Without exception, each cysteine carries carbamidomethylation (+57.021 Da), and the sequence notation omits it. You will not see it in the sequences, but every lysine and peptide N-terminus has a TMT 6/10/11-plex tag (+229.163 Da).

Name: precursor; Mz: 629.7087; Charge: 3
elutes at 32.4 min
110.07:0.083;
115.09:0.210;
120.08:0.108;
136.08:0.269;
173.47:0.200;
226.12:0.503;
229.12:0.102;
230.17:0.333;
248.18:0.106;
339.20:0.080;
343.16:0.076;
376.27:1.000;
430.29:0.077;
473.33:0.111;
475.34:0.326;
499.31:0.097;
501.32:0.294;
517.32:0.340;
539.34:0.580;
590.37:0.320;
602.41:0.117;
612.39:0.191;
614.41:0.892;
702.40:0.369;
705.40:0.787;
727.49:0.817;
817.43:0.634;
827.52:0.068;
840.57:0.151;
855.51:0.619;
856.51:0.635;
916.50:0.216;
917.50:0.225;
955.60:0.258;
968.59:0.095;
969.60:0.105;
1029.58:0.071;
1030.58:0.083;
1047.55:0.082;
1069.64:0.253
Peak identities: y1 +K (376.27), y2 +V (475.34), y3 +D (590.37), y4 +D (705.40), y7 +DNI (1047.55), b3 +TGL (501.32), b4 +I (614.41), b5 +I (727.49), b6 +I (840.57), b7 +D (955.60), b8 +N (1069.64), a3 (473.33), ID internal (229.12), IDN internal (343.16), intact tag (230.17)
Potential peptides:
* TGLIIIDNIDDVK [99%]
PTMs: only the fixed ones | Mass error: -4.6 ppm | Matched intensity: 49% | Backbone bonds with an ion: 10 of 12 | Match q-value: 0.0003 | Source protein: tRNA ligase (CTHT_0034810, G0S6G2) | Protein positions: 270-282 | Species: Chaetomium thermophilum | Precursor neutral mass: 1886.104 Da | Residues the ladder does not order: T1-L3

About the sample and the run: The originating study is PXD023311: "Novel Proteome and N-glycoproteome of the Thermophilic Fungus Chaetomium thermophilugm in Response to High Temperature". The sample was taken from Thermochaetoides thermophila. Recorded for this sample: strain: CGMCC 3.17990; material: mycelium; medium: CCM medium; time: 3 days growth; temperature: 30, 50 and 55 °C mixed in one TMT set; fraction: 17. Proteolysis was carried out with trypsin. Fragmentation: HCD; instrument: Q Exactive Plus.